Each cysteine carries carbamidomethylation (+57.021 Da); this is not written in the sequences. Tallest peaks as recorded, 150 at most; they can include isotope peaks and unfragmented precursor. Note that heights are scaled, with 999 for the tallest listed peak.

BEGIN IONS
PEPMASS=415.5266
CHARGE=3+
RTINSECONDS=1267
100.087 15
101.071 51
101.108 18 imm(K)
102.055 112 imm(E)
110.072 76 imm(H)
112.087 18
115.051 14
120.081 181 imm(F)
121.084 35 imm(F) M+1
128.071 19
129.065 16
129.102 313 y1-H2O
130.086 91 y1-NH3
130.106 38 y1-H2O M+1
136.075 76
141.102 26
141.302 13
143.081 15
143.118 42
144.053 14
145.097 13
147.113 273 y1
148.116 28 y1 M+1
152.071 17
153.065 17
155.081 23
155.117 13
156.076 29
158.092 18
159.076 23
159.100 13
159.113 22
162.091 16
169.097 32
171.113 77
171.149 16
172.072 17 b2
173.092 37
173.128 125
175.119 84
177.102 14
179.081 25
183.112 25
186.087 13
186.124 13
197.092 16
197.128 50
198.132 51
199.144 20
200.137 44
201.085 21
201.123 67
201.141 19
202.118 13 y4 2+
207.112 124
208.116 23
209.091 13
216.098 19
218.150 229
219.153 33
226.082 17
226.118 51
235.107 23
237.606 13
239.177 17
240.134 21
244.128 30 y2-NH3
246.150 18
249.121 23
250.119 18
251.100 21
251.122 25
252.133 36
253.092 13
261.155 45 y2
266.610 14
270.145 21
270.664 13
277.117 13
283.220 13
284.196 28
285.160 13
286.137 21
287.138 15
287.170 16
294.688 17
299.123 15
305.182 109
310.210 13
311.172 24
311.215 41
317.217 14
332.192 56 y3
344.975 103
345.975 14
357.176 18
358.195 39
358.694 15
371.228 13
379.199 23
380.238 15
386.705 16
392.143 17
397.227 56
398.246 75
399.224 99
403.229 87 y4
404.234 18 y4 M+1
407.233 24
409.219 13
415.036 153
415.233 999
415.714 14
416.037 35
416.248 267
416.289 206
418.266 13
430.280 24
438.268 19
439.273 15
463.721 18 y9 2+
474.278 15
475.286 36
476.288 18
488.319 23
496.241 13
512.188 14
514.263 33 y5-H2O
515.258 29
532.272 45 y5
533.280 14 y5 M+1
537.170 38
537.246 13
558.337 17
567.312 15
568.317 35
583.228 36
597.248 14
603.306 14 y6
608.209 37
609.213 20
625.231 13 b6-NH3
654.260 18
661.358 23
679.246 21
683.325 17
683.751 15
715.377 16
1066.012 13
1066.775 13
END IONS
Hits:
1. NGFHDAAEAANK | 0.99
Chemical formula: C52H77N17O19; Calculated mass: 1243.5582 Da; Precursor mass error: -0.2 ppm; Explained intensity: 23%; Bonds covered: 8 of 11; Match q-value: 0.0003; Precursor neutral mass: 1243.558 Da; Residues the ladder does not order: N1-G2, H4-A6

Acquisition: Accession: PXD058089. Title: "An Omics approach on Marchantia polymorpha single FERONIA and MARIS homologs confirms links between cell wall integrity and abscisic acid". Source organism: Marchantia polymorpha. The sample: run type: fraction series; material: thallus with rhizoids; pooled conditions: Tak-1, Tak-2, Mpfer-1, Mpmri-1; extract: strong cation exchange fractionation; fraction: SCX fraction 7. The proteins were cleaved with trypsin. Data were collected with HCD fragmentation on Q Exactive Plus.